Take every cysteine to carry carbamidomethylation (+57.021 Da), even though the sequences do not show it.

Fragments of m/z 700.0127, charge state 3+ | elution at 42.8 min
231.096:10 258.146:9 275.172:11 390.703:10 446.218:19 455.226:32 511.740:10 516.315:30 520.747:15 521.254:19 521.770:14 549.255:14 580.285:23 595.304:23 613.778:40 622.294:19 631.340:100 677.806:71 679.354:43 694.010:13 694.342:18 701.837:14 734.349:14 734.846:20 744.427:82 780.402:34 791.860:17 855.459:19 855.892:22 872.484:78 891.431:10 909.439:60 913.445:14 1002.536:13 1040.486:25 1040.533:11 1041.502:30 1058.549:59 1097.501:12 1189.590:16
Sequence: KHQDAVTEMGEQIDQLQK, probability 99%
PTMs: none; Elemental formula: C87H144N26O32S; Bond coverage: 12 of 17; Observed mass: 2097.016 Da; Residues whose order the peaks leave open: K1-A5, Q17-K18
Annotation:
231.096 10 internal-TE
258.146 9 y_2-NH3
275.172 11 y_2
390.703 10 b_7++
446.218 19 b_8-H2O++
455.226 32 b_8++
511.740 10 b_9-H2O++
516.315 30 y_4
520.747 15 b_9++
521.254 19 ?
521.770 14 ?
549.255 14 b_10++
580.285 23 b_5
595.304 23 y_10++
613.778 40 b_11++
622.294 19 ?
631.340 100 y_5
677.806 71 b_12++
679.354 43 b_6
694.010 13 prec-H2O+++
694.342 18 prec-NH3+++
701.837 14 y_12-NH3++
734.349 14 b_13++
734.846 20 b_13++ isotope
744.427 82 y_6
780.402 34 b_7
791.860 17 b_14++
855.459 19 y_7-NH3
855.892 22 b_15++
872.484 78 y_7
891.431 10 b_8-H2O
909.439 60 b_8
913.445 14 ?
1002.536 13 ?
1040.486 25 b_9
1040.533 11 y_9-H2O
1041.502 30 ?
1058.549 59 y_9
1097.501 12 b_10
1189.590 16 y_10

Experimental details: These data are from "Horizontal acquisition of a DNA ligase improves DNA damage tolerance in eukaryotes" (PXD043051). The analysed material came from Adineta vaga. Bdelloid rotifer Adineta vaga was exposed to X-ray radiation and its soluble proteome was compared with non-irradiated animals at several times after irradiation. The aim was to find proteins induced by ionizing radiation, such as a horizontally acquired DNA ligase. The protease used was trypsin. Instrument used: timsTOF Pro.